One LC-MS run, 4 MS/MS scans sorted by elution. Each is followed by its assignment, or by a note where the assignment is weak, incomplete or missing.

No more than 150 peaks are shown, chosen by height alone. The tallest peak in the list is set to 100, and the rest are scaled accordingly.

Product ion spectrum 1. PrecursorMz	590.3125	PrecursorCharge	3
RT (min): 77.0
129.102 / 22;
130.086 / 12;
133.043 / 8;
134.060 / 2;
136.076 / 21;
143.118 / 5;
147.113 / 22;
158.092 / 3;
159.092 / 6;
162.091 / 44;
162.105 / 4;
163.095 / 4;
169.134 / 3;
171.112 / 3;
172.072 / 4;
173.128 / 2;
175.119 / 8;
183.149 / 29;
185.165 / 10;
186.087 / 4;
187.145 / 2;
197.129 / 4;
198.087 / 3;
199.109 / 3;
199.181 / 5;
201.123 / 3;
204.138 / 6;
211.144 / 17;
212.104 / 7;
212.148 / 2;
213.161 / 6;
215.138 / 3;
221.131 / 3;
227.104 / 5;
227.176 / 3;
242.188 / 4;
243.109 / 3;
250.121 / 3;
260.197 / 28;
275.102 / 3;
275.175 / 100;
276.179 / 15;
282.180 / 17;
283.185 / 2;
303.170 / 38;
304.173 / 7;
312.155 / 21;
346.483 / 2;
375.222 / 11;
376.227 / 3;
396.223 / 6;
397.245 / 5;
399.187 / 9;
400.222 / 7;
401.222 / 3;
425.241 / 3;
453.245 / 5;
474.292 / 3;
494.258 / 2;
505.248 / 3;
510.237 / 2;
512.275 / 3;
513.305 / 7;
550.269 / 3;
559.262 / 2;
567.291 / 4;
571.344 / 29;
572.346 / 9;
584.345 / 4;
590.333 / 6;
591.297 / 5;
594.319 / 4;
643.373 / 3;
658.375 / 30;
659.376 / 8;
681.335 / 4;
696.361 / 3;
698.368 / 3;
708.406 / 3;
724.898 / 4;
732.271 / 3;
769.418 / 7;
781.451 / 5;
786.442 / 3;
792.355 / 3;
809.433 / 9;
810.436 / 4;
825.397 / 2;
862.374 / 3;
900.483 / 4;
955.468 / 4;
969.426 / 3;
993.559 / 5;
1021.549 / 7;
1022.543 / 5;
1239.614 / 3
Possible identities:
1. [Delta:H(2)C(2)]-LYPIANGNNQSPVDIK: 90%
Peaks accounted for:
| m/z | ion |
|---|---|
| 275.175 | a2 |
| 303.170 | b2 |
| 658.375 | y6 |
| 183.149 | PI-CO internal |
| 571.344 | y5 |
| 260.197 | y2 |
| 147.113 | y1 |
| 129.102 | y1-H2O |
| 312.155 | PVD internal |
| 136.076 | imm. Y |
| 282.180 | PIA internal |
| 211.144 | PI internal |
| 276.179 | a2 isotope |
| 130.086 | y1-NH3 |
| 375.222 | y3 |
| 572.346 | y5 isotope |
| 399.187 | SPVD internal |
| 659.376 | y6 isotope |
| 304.173 | b2 isotope |
| 400.222 | b3 |
| 513.305 | b4 |
| 769.418 | y7-NH3 |
| 396.223 | PIAN internal |
| 453.245 | PIANG internal |
| 186.087 | AN internal |
| 197.129 | PV internal |
| 567.291 | PIANGN internal |
| 900.483 | y8 |
| 584.345 | b5 |
| 172.072 | NG internal |
| 242.188 | y2-H2O |
| 786.442 | y7 |
| 243.109 | NQ internal |
| 425.241 | PVDI internal |
| 169.134 | PV-CO internal |
| 158.092 | AN-CO internal |
| 474.292 | y4 |
| 376.227 | y3 isotope |
| 401.222 | b3 isotope |
| 212.148 | PI internal isotope |
| 283.185 | PIA internal isotope |

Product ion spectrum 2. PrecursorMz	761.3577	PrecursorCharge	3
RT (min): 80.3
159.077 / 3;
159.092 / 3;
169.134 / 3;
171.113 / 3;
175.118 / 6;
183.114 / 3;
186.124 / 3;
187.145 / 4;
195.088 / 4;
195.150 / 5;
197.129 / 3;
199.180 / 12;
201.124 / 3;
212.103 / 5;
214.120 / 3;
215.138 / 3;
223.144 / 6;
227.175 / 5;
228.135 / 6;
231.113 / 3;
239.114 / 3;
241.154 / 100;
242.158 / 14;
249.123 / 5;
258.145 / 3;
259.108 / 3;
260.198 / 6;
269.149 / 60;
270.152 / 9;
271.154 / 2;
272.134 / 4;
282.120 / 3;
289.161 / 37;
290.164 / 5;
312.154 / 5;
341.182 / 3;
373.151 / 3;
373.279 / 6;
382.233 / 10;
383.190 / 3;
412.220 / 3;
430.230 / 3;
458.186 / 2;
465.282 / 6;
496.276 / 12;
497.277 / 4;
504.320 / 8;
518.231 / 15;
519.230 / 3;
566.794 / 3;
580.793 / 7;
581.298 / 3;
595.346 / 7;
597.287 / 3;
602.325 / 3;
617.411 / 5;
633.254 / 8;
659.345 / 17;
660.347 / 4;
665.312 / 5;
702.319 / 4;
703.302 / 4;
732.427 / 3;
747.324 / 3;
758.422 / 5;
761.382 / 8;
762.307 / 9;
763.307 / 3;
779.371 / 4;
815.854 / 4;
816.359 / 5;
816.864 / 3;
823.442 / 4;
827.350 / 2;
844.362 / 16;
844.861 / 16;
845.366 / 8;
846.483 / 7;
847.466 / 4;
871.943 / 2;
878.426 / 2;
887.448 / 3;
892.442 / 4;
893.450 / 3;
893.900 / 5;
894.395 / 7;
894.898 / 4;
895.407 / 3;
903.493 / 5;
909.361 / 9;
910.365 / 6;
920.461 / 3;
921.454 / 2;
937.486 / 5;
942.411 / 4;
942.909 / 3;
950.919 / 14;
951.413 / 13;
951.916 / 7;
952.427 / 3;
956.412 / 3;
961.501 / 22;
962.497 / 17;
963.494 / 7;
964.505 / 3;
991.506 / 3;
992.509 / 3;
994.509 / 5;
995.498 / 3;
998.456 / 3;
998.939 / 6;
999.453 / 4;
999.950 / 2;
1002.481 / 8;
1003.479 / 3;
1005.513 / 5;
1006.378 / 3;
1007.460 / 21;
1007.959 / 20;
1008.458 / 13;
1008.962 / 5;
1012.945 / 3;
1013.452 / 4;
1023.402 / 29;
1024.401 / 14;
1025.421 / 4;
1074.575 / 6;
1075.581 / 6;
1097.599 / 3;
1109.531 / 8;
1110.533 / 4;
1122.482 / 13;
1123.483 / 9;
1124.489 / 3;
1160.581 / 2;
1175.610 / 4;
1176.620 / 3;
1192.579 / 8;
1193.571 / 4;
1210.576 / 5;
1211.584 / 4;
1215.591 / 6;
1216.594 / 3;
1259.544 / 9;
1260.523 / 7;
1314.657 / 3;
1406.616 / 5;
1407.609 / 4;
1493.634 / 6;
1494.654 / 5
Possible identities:
1. [Delta:H(2)C(2)]-EIINVGHSFHVNFEDNDNR: 90%
Peaks accounted for:
| m/z | ion |
|---|---|
| 241.154 | a2 |
| 269.149 | b2 |
| 289.161 | y2 |
| 1023.402 | y8 |
| 1007.460 | y17++ |
| 1007.959 | y17++ isotope |
| 844.362 | y14++ |
| 844.861 | y14++ isotope |
| 518.231 | y4 |
| 242.158 | a2 isotope |
| 1024.401 | y8 isotope |
| 950.919 | y16++ |
| 1008.458 | y17++ 2nd isotope |
| 1122.482 | y9 |
| 951.413 | y16++ isotope |
| 496.276 | b4 |
| 199.180 | II-CO internal |
| 382.233 | b3 |
| 909.361 | y7 |
| 270.152 | b2 isotope |
| 1123.483 | y9 isotope |
| 1259.544 | y10 |
| 633.254 | y5 |
| 845.366 | y14++ 2nd isotope |
| 894.395 | y15++ isotope |
| 595.346 | b5 |
| 951.916 | y16++ 2nd isotope |
| 580.793 | b10++ |
| 228.135 | IN internal |
| 1493.634 | y12 |
| 998.939 | y17-NH3++ |
| 910.365 | y7 isotope |
| 175.118 | y1 |
| 1406.616 | y11 |
| 1008.962 | y17++ 3rd isotope |
| 227.175 | II internal |
| 893.900 | y15++ |
| 1005.513 | b9-H2O |
| 290.164 | y2 isotope |
| 816.359 | y13++ isotope |
| 942.411 | y16-NH3++ |
| 815.854 | y13++ |
| 497.277 | b4 isotope |
| 195.088 | GH internal |
| 272.134 | y2-NH3 |
| 1407.609 | y11 isotope |
| 894.898 | y15++ 2nd isotope |
| 747.324 | y12++ |
| 214.120 | NV internal |
| 998.456 | y17-H2O++ |
| 1124.489 | y9 2nd isotope |
| 942.909 | y16-NH3++ isotope |
| 581.298 | b10++ isotope |
| 186.124 | NV-CO internal |
| 282.120 | GHS internal |
| 895.407 | y15++ 3rd isotope |
| 519.230 | y4 isotope |
| 1006.378 | y8-NH3 |
| 816.864 | y13++ 2nd isotope |
| 1160.581 | b10 |
| 271.154 | b2 2nd isotope |

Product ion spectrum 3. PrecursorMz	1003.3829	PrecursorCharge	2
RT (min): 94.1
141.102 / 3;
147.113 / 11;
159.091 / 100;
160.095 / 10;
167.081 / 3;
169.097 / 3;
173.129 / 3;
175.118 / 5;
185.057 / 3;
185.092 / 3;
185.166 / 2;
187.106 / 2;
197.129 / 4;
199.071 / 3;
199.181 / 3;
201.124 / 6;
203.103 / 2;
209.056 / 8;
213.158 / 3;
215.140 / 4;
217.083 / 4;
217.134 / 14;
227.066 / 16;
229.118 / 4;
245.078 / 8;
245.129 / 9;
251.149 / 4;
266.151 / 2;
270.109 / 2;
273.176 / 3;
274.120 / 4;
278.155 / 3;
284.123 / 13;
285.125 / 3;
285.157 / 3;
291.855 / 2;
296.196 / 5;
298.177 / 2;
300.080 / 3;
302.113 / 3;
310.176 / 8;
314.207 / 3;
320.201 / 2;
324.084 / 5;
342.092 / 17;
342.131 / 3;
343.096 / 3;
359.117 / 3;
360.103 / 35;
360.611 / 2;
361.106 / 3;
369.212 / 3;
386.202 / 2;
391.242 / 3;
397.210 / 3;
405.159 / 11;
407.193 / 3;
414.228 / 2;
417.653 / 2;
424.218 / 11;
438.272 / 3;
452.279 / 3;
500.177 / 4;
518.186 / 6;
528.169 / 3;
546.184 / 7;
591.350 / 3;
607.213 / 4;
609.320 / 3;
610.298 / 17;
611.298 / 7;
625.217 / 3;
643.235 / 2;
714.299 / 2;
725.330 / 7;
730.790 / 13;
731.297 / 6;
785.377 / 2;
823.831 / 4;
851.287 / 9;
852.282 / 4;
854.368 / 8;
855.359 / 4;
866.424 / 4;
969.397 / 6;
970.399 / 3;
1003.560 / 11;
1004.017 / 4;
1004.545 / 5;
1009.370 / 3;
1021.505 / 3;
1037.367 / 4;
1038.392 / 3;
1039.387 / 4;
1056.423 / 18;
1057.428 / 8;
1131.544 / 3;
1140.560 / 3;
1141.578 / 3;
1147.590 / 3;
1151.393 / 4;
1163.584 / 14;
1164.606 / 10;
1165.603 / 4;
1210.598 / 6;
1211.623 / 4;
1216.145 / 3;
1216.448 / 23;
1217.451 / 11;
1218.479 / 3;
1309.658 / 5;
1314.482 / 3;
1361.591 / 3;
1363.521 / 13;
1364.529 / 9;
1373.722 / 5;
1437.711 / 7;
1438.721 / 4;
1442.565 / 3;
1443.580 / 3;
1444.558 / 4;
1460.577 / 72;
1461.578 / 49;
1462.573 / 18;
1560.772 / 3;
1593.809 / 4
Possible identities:
1. [Acetyl]-DSDWPFC[Carbamidomethyl]SDEDWNYK: 80%
Peaks accounted for:
| m/z | ion |
|---|---|
| 159.091 | imm. W |
| 1460.577 | y11 |
| 1461.578 | y11 isotope |
| 360.103 | b3 |
| 1216.448 | y9 |
| 1462.573 | y11 2nd isotope |
| 1056.423 | y8 |
| 610.298 | y4 |
| 342.092 | b3-H2O |
| 227.066 | b2-H2O |
| 217.134 | PF-CO internal |
| 730.790 | y11++ |
| 1363.521 | y10 |
| 147.113 | y1 |
| 1217.451 | y9 isotope |
| 405.159 | PFC[Carbamidomethyl] internal |
| 424.218 | y3 |
| 160.095 | imm. W isotope |
| 245.129 | PF internal |
| 1364.529 | y10 isotope |
| 854.368 | y6 |
| 1057.428 | y8 isotope |
| 245.078 | b2 |
| 310.176 | y2 |
| 725.330 | y5 |
| 546.184 | b4 |
| 611.298 | y4 isotope |
| 969.397 | y7 |
| 731.297 | y11++ isotope |
| 518.186 | a4 |
| 607.213 | PFC[Carbamidomethyl]SD internal |
| 217.083 | a2 |
| 1037.367 | b8 |
| 823.831 | y12++ |
| 274.120 | DW-CO internal |
| 361.106 | b3 isotope |
| 1443.580 | y11-H2O isotope |
| 302.113 | DW internal |
| 1442.565 | y11-H2O |
| 407.193 | y3-NH3 |
| 343.096 | b3-H2O isotope |
| 970.399 | y7 isotope |
| 528.169 | b4-H2O |
| 1009.370 | a8 |
| 643.235 | b5 |

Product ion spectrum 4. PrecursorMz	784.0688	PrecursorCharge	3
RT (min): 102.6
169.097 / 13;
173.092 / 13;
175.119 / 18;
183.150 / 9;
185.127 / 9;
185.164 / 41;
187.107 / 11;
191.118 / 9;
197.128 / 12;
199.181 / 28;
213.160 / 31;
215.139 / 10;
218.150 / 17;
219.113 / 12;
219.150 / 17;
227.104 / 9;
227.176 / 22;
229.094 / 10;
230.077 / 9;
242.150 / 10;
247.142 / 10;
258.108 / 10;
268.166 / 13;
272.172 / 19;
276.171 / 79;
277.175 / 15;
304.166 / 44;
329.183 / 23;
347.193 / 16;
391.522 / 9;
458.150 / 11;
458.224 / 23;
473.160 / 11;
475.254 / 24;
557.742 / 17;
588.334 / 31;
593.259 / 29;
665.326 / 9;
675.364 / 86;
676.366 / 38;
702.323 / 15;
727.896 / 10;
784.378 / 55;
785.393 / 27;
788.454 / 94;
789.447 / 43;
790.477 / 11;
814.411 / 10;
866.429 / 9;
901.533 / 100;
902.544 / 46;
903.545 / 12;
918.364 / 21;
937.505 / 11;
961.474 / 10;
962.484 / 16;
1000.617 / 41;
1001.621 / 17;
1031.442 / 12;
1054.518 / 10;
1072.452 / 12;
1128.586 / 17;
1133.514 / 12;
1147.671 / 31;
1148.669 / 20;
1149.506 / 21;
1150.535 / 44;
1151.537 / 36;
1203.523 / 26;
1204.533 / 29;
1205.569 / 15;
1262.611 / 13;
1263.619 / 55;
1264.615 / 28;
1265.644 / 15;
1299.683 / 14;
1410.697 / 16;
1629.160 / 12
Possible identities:
1. N[Deamidated]NNEKDMALTAFVLISLQEAK: 45%
2. NN[Deamidated]NEKDMALTAFVLISLQEAK: 45%
3. NNN[Deamidated]EKDMALTAFVLISLQEAK: 10%
Positional isomers that this scan does not fully resolve.
Peaks accounted for (top candidate):
| m/z | ion |
|---|---|
| 901.533 | y8 |
| 788.454 | y7 |
| 675.364 | y6 |
| 902.544 | y8 isotope |
| 1000.617 | y9 |
| 185.164 | VL-CO internal |
| 676.366 | y6 isotope |
| 588.334 | y5 |
| 1147.671 | y10 |
| 213.160 | VL internal |
| 1204.533 | b11 isotope |
| 593.259 | b11-H2O++ |
| 199.181 | LI-CO internal |
| 1203.523 | b11 |
| 475.254 | y4 |
| 458.224 | y4-NH3 |
| 329.183 | y3-H2O |
| 227.176 | LI internal |
| 918.364 | b8 |
| 1148.669 | y10 isotope |
| 219.150 | FV-CO internal |
| 557.742 | b10-H2O++ |
| 218.150 | y2 |
| 1001.621 | y9 isotope |
| 347.193 | y3 |
| 173.092 | TA internal |
| 219.113 | AF internal |
| 903.545 | y8 2nd isotope |
| 197.128 | LT-H2O internal |
| 1031.442 | b9 |
| 473.160 | b4 |
| 215.139 | LT internal |
| 229.094 | NN internal |
| 258.108 | QE internal |
| 242.150 | LQ internal |
| 247.142 | FV internal |
| 230.077 | b2 |
| 185.127 | AL internal |
| 191.118 | AF-CO internal |

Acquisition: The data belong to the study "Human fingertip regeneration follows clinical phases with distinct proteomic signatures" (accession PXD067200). Organism: Homo sapiens. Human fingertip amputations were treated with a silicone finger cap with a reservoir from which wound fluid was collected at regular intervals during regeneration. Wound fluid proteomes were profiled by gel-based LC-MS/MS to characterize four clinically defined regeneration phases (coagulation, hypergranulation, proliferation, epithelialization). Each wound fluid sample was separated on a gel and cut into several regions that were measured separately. Experimental condition: material: wound fluid; clinical group: fingertip amputation wound; treatment: silicone finger cap. The proteins had been digested by trypsin. Spectra were acquired on Q Exactive HF.